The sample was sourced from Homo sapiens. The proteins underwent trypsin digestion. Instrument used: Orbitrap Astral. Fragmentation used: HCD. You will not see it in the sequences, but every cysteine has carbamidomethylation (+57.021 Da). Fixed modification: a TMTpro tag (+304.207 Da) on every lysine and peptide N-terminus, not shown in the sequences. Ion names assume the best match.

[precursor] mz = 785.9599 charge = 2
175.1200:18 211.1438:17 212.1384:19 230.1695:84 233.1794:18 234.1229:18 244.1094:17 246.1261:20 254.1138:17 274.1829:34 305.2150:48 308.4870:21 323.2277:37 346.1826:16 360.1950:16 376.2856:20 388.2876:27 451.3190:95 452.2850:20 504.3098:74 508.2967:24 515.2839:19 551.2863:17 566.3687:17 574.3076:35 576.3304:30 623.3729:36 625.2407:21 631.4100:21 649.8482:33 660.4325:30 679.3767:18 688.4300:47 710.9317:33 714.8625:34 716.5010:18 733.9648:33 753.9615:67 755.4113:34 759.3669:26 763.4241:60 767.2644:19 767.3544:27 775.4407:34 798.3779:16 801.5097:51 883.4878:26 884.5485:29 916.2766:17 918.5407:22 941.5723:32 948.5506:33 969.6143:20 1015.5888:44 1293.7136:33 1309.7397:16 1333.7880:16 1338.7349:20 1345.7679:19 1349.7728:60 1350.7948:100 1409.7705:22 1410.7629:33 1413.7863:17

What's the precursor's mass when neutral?
It is 1569.905 Da, since (m/z − 1.00728) × 2 gives that value.

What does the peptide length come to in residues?
It has 9 residues.

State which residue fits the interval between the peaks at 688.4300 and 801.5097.
The gap comes to 113.0797. The residue that fits is leucine or isoleucine (L/I), residue mass 113.0841.

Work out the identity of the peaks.
whole tag (305.2150), y1 (451.3190), b2 (504.3098), y3 (623.3729), a4 (660.4325), b4 (688.4300), precursor-CH4SO²⁺ (753.9615), b5 (801.5097), y5 (883.4878), b6-CH4SO (884.5485), b7-CH4SO (941.5723), b6 (948.5506)

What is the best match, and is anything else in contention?
  QAAILM(ox)GDK, 0.98

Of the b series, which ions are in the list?
b2, b4, b5 and b6.